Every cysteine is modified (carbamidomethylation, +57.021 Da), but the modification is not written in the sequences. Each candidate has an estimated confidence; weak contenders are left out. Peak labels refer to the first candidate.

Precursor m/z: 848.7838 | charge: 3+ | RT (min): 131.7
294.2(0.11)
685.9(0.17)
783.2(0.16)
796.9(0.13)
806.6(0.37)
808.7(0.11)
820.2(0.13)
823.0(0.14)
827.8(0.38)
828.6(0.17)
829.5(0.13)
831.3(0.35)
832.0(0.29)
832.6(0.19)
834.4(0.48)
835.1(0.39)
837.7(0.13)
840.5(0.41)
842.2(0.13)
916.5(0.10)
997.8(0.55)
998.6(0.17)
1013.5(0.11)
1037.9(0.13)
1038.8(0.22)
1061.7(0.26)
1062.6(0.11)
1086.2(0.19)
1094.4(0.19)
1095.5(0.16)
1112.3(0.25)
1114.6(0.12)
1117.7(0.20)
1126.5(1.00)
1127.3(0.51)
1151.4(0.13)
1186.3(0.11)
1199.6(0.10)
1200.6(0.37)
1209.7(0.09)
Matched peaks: 294.2 -> y2, 834.4 -> y7, 1037.9 -> y18^2+, 1094.4 -> y19^2+, 1151.4 -> y20^2+, 1200.6 -> y21^2+, 806.6 -> b14^2+, 997.8 -> b18^2+, 1061.7 -> b19^2+, 1126.5 -> b20^2+, 1199.6 -> b21^2+, 916.5 -> y8-NH3
Best hit: [Carbamyl]-TVILSTGARWRNVNVPGEQEFK (35%); else another sequence or form (65%)
Neutral mass: 2543.330 Da

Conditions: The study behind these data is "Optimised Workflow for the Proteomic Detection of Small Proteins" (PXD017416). Sample species: Bacillus subtilis subsp. subtilis str. 168. Digestion enzyme: trypsin. The data were collected using CID fragmentation. Expect fragment mass errors of up to 0.5 m/z.